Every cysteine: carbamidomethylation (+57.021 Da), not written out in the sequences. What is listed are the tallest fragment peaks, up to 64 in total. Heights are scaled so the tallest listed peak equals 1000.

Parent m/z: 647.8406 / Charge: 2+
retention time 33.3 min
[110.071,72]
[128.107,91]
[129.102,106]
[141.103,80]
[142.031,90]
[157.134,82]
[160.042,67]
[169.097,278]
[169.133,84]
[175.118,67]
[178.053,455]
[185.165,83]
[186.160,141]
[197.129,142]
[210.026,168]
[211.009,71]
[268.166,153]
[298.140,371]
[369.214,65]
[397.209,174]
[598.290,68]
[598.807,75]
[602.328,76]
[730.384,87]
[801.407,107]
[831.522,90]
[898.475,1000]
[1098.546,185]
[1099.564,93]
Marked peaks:
| m/z | ion |
|---|---|
| 141.103 | internal PA-28 |
| 169.097 | internal PA |
| 169.133 | a2 |
| 175.118 | y1 |
| 197.129 | b2 |
| 268.166 | b3 |
| 298.140 | internal PAE |
| 369.214 | a4 |
| 397.209 | b4 |
| 602.328 | y6 |
| 730.384 | y8 |
| 801.407 | y9 |
| 898.475 | y10 |
| 1098.546 | y12 |
Top hit: VPAEPAGAAGEVAR
Confidence: very high, 99%
Runners-up: none
Mods: none | Calculated monoisotopic mass: 1293.6677 Da | Mass error: -0.8 ppm | Explained intensity: 62% | Bonds covered: 7 of 13 | Neutral mass: 1293.667 Da | Residues whose order the peaks leave open: V1-P2, G7-A8, A9-A13

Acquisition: Digestion enzyme: trypsin. The fragmentation method was HCD, and the measurements were made on Q Exactive.